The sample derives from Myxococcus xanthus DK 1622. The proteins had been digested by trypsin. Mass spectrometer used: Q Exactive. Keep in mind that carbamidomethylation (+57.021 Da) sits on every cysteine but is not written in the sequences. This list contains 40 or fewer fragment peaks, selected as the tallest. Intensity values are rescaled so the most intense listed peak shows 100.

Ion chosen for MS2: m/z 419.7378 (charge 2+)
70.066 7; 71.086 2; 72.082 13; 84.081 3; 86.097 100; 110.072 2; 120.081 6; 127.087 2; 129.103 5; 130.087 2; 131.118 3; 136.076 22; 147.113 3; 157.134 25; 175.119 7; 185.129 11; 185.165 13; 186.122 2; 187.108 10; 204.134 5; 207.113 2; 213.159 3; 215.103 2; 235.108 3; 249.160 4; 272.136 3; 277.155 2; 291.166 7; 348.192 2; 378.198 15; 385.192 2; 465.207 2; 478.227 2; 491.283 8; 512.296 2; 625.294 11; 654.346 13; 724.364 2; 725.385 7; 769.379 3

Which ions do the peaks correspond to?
{"84.081": "K-NH3 immonium", "86.097": "L/I immonium", "129.103": "y1-H2O", "130.087": "y1-NH3", "136.076": "Y immonium", "147.113": "y1", "157.134": "a2", "185.129": "b2", "186.122": "y2-H2O", "187.108": "y2-NH3", "204.134": "y2", "207.113": "int AY-CO", "235.108": "int AY", "249.160": "int YL-CO", "277.155": "int YL", "291.166": "y3", "348.192": "b3", "378.198": "y4", "491.283": "y5", "654.346": "y6", "725.385": "y7"}

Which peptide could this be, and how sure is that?
LAYLSSGK
Reliability: very strong, 99%
Competing matches: none

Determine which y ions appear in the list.
y1, y2, y3, y4, y5, y6 and y7.